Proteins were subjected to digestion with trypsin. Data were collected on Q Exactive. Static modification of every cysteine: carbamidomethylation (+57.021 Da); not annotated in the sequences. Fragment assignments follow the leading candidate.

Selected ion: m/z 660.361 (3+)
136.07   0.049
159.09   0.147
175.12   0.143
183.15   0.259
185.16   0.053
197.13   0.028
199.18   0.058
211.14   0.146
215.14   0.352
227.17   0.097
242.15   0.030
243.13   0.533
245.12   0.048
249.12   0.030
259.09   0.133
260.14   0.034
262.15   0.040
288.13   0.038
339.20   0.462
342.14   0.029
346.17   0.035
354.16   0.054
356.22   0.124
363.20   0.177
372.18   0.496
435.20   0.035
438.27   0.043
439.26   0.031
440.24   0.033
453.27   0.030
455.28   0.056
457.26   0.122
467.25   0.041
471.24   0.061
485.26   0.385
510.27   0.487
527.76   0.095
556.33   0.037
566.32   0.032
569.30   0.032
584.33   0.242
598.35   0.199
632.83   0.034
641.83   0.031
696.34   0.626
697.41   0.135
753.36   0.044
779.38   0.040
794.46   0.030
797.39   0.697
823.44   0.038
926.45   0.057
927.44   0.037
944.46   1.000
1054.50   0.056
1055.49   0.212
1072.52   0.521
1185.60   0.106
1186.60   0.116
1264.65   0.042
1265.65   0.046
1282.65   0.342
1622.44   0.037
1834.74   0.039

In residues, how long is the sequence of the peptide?
16 amino acid residues.

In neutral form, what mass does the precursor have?
From (m/z − 1.00728) × 3 we get 1978.061 Da.

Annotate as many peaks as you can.
944.46 [y7], 797.39 [y6], 696.34 [y5], 243.13 [b2], 1072.52 [y8], 372.18 [b3], 510.27 [y4], 339.20 [int PLQ], 485.26 [b4], 215.14 [a2], 1282.65 [y10], 183.15 [int PL-28], 1055.49 [y8-17], 598.35 [b5], 363.20 [y3], 159.09 [immonium W], 211.14 [int PL], 175.12 [y1], 697.41 [b6], 259.09 [int EE], 356.22 [int EIL], 457.26 [a4], 1186.60 [y9 isotope], 1185.60 [y9], 227.17 [int IL], 527.76 [y8-18^2], 199.18 [int IL-28], 926.45 [y7-18], 455.28 [int EILV], 1054.50 [y8-18], 354.16 [b3-18], 245.12 [y2-17], 1265.65 [y10-18 isotope], 438.27 [int VPLQ], 1264.65 [y10-18], 467.25 [b4-18], 779.38 [y6-18], 262.15 [y2], 288.13 [int TW], 927.44 [y7-17], 435.20 [int FTW], 346.17 [y3-17], 260.14 [int TW-28], 632.83 [y10-18^2], 641.83 [y10^2], 242.15 [int LQ], 249.12 [int FT], 794.46 [b7], 197.13 [int VP]

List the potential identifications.
IEEILVPLQFTWFTSR [99%]

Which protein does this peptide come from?
PrlC (MEDL_1095, A0A8S3PS05), residues 120 to 135.

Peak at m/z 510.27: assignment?
That's y4 at m/z 510.27, in other words the last 4 residues (FTSR), charge 1+.

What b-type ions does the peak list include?
b2, b3, b4, b5, b6 and b7.

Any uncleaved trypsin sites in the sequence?
There are none.